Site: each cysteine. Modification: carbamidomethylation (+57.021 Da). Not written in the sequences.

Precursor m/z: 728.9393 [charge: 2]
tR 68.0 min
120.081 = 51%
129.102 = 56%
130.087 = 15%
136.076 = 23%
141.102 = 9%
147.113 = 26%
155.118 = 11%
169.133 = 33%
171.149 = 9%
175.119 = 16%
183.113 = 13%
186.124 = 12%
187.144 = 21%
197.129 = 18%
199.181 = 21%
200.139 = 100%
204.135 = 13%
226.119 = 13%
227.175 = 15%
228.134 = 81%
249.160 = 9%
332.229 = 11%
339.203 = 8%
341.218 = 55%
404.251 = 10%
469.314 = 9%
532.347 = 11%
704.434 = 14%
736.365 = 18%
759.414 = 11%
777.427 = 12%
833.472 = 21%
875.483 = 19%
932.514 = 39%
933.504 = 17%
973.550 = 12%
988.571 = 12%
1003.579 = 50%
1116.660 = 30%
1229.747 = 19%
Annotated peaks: y1 +K (147.113), y3 +GK (332.229), y5 +SL (532.347), y7 +TA (704.434), y8 +E (833.472), y10 +AV (1003.579), y11 +I (1116.660), y12 +L (1229.747), b2 +NI (228.134), b3 +L (341.218), y1-H2O (129.102), y1-NH3 (130.087), a2 (200.139), GK internal (186.124), IL-CO internal (199.181), IL internal (227.175)
Proposed sequence: NILIAVETASLGKK, 50% / NILIAVETASIGKK, 50%
The I/L forms fit the peaks equally well.
Precursor neutral mass: 1455.864 Da

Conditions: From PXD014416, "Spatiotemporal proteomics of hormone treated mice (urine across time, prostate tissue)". Species: Mus musculus. A mouse model of hormone-induced urinary dysfunction (bladder outlet obstruction) was studied by label-free proteomics. Urine was collected from the same mice before and after 2, 4 and 8 weeks of hormone pellet treatment, and prostate tissue from treated and untreated mice was collected after 8 weeks. Experimental condition: material: prostate; treatment: untreated; time: 8 weeks. The sample was digested using trypsin. Which instrument and fragmentation? Q Exactive and HCD.